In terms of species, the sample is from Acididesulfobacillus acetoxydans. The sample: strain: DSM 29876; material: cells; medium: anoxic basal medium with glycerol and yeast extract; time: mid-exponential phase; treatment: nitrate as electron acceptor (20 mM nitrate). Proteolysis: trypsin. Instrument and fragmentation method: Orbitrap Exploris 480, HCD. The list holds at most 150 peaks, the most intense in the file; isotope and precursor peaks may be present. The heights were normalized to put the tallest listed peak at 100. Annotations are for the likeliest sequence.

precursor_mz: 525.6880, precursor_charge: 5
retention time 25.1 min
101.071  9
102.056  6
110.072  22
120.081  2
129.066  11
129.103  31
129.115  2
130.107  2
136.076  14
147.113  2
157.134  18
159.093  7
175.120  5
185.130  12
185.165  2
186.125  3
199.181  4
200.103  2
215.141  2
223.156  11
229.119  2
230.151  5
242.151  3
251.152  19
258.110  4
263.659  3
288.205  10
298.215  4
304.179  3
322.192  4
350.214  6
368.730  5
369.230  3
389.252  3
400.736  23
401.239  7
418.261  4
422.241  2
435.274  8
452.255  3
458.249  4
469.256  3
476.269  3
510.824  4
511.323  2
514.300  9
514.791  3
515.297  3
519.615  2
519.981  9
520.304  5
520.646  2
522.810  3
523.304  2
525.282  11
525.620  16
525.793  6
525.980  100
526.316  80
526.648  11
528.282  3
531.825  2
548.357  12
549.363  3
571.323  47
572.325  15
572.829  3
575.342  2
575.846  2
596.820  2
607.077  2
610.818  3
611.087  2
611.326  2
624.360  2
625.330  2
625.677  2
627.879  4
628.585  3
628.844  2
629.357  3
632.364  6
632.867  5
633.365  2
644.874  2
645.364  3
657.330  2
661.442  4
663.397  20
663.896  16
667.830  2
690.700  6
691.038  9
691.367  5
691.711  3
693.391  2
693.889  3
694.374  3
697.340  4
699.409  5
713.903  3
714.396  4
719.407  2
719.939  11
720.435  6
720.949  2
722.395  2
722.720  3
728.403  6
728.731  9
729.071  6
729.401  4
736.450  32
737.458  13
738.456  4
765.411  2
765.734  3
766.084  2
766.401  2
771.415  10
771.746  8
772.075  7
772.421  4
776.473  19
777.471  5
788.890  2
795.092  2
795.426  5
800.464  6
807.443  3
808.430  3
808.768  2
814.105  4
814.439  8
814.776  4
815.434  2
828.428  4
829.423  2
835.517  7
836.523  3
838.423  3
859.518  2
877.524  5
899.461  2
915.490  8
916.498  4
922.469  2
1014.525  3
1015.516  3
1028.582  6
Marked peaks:
| m/z | ion |
|---|---|
| 175.120 | y1 |
| 288.205 | y2 |
| 389.252 | y3 |
| 263.659 | y4++ |
| 736.450 | y6 |
| 368.730 | y6++ |
| 835.517 | y7 |
| 418.261 | y7++ |
| 510.824 | y9++ |
| 575.342 | y10++ |
| 632.364 | y11++ |
| 713.903 | y12++ |
| 476.269 | y12+++ |
| 690.700 | y17+++ |
| 728.403 | y18+++ |
| 771.415 | y19+++ |
| 795.092 | y20+++ |
| 814.105 | y21+++ |
| 185.130 | b2 |
| 242.151 | b3 |
| 186.125 | y3-H2O++ |
| 157.134 | a2 |
| 200.103 | internal AGA |
| 258.110 | internal GAE |
| 102.056 | imm(E) |
| 110.072 | imm(H) |
| 129.115 | imm(R) |
| 136.076 | imm(Y) |
| 159.093 | imm(W) |
| 369.230 | y6++ iso1 |
| 511.323 | y9++ iso1 |
| 575.846 | y10++ iso1 |
| 632.867 | y11++ iso1 |
| 633.365 | y11++ iso2 |
| 691.038 | y17+++ iso1 |
| 691.367 | y17+++ iso2 |
| 728.731 | y18+++ iso1 |
| 729.071 | y18+++ iso2 |
| 729.401 | y18+++ iso3 |
| 737.458 | y6 iso1 |
| 738.456 | y6 iso2 |
| 771.746 | y19+++ iso1 |
| 772.075 | y19+++ iso2 |
| 795.426 | y20+++ iso1 |
| 814.439 | y21+++ iso1 |
| 814.776 | y21+++ iso2 |
| 836.523 | y7 iso1 |
Ranking: {"LAGAEIARTEWYNEGKVPLHTLR": "near certain, 99%"}
Mods: none; Elemental formula: C118H186N34O34; Calculated mass: 2623.3871 Da; Matched intensity: 29%; From protein: Small ribosomal subunit protein uS3 (rpsC, A0A8S0XVA3); Residues: 156-178
Probable second peptide in the scan: HLALILDTKGPEIR, charge 3, m/z 525.98; its peaks: b2 251.152, b3 322.192, b4 435.274, y4 514.300, b5 548.357, y5 571.323, b6 661.442, b7 776.473, y7 800.464, b8 877.524, y8 915.490, y9 1028.582